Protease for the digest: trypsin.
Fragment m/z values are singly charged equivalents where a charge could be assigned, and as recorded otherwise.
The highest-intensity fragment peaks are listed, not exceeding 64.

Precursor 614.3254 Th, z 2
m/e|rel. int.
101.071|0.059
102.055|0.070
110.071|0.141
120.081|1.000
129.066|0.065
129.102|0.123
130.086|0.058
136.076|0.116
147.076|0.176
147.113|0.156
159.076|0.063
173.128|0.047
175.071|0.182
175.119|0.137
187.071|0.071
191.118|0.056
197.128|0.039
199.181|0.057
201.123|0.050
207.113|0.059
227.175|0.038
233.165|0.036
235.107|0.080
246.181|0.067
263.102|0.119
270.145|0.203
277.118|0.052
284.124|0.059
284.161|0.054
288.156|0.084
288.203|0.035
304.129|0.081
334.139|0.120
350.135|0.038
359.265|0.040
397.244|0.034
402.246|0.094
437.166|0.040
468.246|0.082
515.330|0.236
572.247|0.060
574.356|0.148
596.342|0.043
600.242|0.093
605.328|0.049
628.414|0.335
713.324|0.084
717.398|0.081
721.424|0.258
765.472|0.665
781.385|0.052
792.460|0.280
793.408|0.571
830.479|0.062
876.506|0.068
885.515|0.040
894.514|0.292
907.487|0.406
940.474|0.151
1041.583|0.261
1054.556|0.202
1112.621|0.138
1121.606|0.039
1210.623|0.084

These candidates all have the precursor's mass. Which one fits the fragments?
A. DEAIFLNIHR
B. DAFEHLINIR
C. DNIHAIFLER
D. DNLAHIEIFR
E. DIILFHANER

It's B: DAFEHLINIR. Totals of matched b and y ions: 2 for A, 13 for B, 2 for C, 2 for D and 2 for E.

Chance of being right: 99%
Annotation:
ion	m/z
y1	175.119
y2	288.203
y3	402.246
y4	515.330
y5	628.414
y6	765.472
y7	894.514
y8	1041.583
y9	1112.621
b2	187.071
b3	334.139
b5	600.242
b6	713.324
y7-18	876.506
a2	159.076
a5	572.247
parent-18(2+)	605.328
internal-LI-28	199.181
internal-LI	227.175
internal-FE	277.118
Imm-E	102.055
Imm-H	110.071
Imm-F	120.081